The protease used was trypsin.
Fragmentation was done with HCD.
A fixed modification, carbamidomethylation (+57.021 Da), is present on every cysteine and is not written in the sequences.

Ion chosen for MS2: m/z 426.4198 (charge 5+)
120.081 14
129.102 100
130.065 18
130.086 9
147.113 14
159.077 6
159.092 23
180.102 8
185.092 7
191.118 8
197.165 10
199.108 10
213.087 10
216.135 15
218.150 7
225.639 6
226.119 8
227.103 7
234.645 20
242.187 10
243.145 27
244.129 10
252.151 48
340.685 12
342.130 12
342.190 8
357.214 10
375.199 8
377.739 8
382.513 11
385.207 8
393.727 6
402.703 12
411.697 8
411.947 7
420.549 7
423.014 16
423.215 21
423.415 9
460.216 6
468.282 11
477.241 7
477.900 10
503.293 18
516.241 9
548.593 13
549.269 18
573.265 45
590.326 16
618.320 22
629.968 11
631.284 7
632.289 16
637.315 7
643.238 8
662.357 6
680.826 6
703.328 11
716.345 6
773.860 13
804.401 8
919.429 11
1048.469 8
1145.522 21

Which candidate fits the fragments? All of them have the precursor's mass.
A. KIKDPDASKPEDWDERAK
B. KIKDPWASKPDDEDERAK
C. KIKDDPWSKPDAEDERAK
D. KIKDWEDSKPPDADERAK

A

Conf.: very strong
Identified fragments: 129.102 y1-H2O | 130.086 y1-NH3 | 147.113 y1 | 159.077 int. AS | 159.092 W immonium | 185.092 int. DP-CO | 199.108 int. PE-CO | 213.087 int. DP | 216.135 int. SK | 218.150 y2 | 227.103 int. PE | 234.645 b4-NH3(2+) | 242.187 b2 | 243.145 y4-H2O(2+) | 244.129 int. KD | 252.151 y4(2+) | 340.685 b6-NH3(2+) | 342.130 int. PED | 357.214 int. IKD | 382.513 y9(3+) | 402.703 y6(2+) | 423.014 p-NH3(5+) | 423.215 p-NH3(5+) iso1 | 423.415 p-NH3(5+) iso2 | 460.216 y7(2+) | 468.282 b4-NH3 | 477.900 y12(3+) | 503.293 y4 | 516.241 y13(3+) | 548.593 y14(3+) | 573.265 y9(2+) | 618.320 y5 | 637.315 y10(2+) | 643.238 int. PEDWD | 680.826 y11(2+) | 716.345 y12(2+) | 773.860 y13(2+) | 804.401 y6 | 919.429 y7 | 1048.469 y8 | 1145.522 y9